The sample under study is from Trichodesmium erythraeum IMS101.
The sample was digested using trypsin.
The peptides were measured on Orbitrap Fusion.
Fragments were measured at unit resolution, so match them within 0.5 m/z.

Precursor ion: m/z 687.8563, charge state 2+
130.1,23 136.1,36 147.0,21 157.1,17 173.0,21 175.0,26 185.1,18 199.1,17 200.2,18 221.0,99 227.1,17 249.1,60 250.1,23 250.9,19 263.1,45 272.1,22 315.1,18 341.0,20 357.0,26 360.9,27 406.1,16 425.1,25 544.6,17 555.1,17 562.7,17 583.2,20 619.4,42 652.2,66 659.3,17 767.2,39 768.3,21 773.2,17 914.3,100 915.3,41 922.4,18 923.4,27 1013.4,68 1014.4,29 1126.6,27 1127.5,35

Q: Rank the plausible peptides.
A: TFIVFDSLNYR 99%

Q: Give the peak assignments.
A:
175.0 y1
652.2 y5
767.2 y6
914.3 y7
1013.4 y8
1126.6 y9
249.1 b2
923.4 b8
157.1 y1-H2O
221.0 a2
136.1 imm Y
768.3 y6 M+1
915.3 y7 M+1
1014.4 y8 M+1

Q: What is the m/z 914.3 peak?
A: The ion at m/z 914.3 is y7, corresponding to the last 7 residues (FDSLNYR), charge 1+.

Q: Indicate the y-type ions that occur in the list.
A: y1, y5, y6, y7, y8 and y9.